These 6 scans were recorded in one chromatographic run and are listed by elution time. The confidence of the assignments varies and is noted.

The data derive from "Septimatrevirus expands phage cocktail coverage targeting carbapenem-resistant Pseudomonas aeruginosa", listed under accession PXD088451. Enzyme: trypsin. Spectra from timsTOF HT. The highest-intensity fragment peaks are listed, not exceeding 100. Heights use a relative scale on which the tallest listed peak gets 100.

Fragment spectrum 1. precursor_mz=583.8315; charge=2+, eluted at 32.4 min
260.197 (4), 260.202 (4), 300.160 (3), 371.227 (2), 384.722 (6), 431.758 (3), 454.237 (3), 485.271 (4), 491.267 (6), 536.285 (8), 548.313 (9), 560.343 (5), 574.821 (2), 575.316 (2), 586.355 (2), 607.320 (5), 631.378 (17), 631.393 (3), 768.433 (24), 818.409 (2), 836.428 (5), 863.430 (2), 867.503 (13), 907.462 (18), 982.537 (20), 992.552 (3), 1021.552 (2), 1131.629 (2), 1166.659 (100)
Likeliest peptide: ALDVHAK[Carbamidomethyl]DLK
Certainty: fair, 65%
Other contenders: ALDVHAKD[Carbamidomethyl]LK - speculative, 5%; none of these - speculative, 30%
These differ only in where the modification sits.
Observed mass: 1165.648 Da
Fragment ions for the first candidate:
  1166.659 p
  768.433 y_6
  982.537 y_8
  907.462 b_8
  631.378 y_5
  867.503 y_7
  548.313 y_9++
  536.285 b_5
  384.722 y_6++
  607.320 b_6
  560.343 y_4
  260.197 y_2
  485.271 int. AK[Carbamidomethyl]DL
  300.160 b_3
  454.237 b_8++
  575.316 p-NH3++
  574.821 p-H2O++

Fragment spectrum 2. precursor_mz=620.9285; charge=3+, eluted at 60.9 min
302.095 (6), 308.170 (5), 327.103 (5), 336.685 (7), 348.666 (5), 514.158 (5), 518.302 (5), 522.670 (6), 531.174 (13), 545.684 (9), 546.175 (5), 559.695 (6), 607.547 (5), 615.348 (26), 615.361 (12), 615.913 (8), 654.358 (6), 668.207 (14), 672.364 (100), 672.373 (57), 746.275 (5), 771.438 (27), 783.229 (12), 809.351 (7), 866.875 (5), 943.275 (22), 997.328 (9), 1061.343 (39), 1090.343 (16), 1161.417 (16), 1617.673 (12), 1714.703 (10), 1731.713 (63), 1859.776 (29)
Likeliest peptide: GADGDEVDC[Carbamidomethyl]FVGPNLGSK, carrying an aluminium ion in place of three protons (+23.958 Da) at an undetermined site
Certainty: tentative, 40%
Other contenders: none of these - tentative, 60%
Observed mass: 1859.764 Da
Fragment ions:
  672.364 y_7
  771.438 y_8
  615.348 y_6
  943.275 b_9
  1090.343 b_10
  668.207 b_7
  1617.673 y_15
  783.229 b_8
  1714.703 y_16-H2O
  809.351 y_15++
  336.685 y_7++
  654.358 y_7-H2O
  518.302 y_5

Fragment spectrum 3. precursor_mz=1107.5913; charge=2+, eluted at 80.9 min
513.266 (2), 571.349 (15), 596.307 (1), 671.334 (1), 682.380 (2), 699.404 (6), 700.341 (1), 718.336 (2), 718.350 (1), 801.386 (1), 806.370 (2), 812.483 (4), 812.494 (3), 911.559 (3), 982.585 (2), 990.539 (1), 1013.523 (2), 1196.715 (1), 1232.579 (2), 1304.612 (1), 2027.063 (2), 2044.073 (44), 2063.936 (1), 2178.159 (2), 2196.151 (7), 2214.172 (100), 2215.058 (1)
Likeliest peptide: AVPASSTGEAM[Oxidation]TLAVLQPVLDK
Certainty: good, 90%
Other contenders: none found
Chemical formula: C96H164N24O33S; Monoisotopic mass: 2213.1613 Da; Protein match: Uncharacterized protein (A0A6M4B9K2); Observed mass: 2213.168 Da; Residues the ladder does not order: A1-V2, P3-S6, T7-G8, E9-M11, T12-L13, P18-K22
Fragment ions:
  2214.172 p
  2044.073 y_20
  571.349 y_5
  699.404 y_6
  812.483 y_7
  911.559 y_8
  1232.579 b_13
  982.585 y_9
  2027.063 y_20-NH3
  513.266 b_6
  682.380 y_6-NH3
  1013.523 y_20-H2O++
  596.307 b_7-H2O
  1196.715 y_11
  671.334 b_8

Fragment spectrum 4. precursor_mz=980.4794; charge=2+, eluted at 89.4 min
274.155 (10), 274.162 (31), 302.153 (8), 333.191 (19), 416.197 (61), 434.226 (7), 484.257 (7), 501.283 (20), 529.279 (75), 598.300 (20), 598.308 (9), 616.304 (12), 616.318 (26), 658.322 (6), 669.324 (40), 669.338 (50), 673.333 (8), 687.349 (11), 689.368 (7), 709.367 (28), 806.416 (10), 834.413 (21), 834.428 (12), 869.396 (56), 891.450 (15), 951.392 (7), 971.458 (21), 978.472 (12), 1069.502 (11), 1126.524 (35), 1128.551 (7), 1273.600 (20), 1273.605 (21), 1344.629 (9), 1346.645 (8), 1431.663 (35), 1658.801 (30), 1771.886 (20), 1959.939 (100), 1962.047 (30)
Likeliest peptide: [Carbamidomethyl]-MINISAFGSIC[Carbamidomethyl]QFTASR
Certainty: good, 85%
Other contenders: none of these - speculative, 15%
Chemical formula: C84H134N24O26S2; Monoisotopic mass: 1958.9343 Da; Protein match: Tail fiber protein (A0A6M4B9N9); Observed mass: 1958.944 Da; Residues the ladder does not order: Q12-T14, A15-R17
Fragment ions:
  1959.939 p
  529.279 b_4
  416.197 b_3
  869.396 y_7
  669.338 b_6-H2O
  1126.524 y_10
  1431.663 y_13
  274.162 a_2
  1658.801 y_15
  709.367 y_6
  616.318 b_5
  971.458 p-H2O++
  834.413 b_7
  501.283 a_4
  1771.886 y_16
  1273.600 y_11
  598.300 b_5-H2O
  333.191 y_3
  891.450 b_8
  978.472 b_9
  1069.502 y_9
  687.349 b_6
  1344.629 y_12
  302.153 b_2

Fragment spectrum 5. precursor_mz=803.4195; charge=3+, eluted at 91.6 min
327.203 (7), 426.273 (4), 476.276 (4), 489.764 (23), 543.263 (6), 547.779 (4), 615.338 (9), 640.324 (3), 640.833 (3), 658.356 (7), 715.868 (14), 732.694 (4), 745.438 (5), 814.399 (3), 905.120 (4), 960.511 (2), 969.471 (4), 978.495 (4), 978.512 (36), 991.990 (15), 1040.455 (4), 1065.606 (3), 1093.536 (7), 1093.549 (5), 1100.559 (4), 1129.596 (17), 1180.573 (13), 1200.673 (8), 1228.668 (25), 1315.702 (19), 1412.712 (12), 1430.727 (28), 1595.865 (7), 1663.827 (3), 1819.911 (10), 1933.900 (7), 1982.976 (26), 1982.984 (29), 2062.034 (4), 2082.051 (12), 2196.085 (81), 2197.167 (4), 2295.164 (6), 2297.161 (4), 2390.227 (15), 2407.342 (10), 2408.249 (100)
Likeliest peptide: unidentified
Observed mass: 2407.237 Da

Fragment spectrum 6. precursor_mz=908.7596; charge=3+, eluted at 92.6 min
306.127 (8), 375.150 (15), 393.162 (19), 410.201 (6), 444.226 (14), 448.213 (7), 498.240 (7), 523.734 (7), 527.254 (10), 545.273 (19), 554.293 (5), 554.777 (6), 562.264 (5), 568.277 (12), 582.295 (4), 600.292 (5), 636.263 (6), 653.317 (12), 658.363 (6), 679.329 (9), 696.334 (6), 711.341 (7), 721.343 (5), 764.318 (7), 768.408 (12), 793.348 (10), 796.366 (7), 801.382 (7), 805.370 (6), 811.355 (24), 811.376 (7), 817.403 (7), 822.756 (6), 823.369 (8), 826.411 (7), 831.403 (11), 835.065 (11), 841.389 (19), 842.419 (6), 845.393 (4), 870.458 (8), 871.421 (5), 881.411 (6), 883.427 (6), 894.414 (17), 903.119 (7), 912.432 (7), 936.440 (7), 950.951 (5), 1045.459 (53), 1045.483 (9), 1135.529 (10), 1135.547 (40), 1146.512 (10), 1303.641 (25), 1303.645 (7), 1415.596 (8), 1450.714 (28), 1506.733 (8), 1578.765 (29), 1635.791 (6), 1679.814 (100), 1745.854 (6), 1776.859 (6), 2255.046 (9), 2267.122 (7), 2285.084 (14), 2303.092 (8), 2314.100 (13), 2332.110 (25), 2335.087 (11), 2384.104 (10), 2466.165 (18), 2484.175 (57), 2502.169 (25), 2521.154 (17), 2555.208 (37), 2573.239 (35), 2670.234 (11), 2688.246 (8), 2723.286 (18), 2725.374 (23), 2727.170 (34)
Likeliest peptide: TYGFLNDPNLPAFQTPPSQGWSTAD
Certainty: firm, 99%
Other contenders: none found
Chemical formula: C124H174N30O40; Monoisotopic mass: 2723.2504 Da; Protein match: Capsid and scaffold protein (A0A6M4B771); Observed mass: 2723.257 Da; Residues the ladder does not order: T1-L5, P8-L10, P11-A12, P17-S18, G20-W21, T23-D25
Fragment ions:
  1679.814 b_15
  1045.459 y_10
  1135.547 b_10
  2573.239 b_24-H2O
  1578.765 b_14
  1450.714 b_13
  2502.169 b_23-H2O
  1303.641 b_12
  2332.110 b_21
  811.355 b_7
  393.162 y_4
  545.273 int. PAFQT
  375.150 y_4-H2O
  444.226 int. PAFQ
  2314.100 b_21-H2O
  1146.512 y_11
  793.348 b_7-H2O
  306.127 y_3
  764.318 y_7
  636.263 y_6
  1776.859 b_16
  696.334 b_6
  582.295 b_5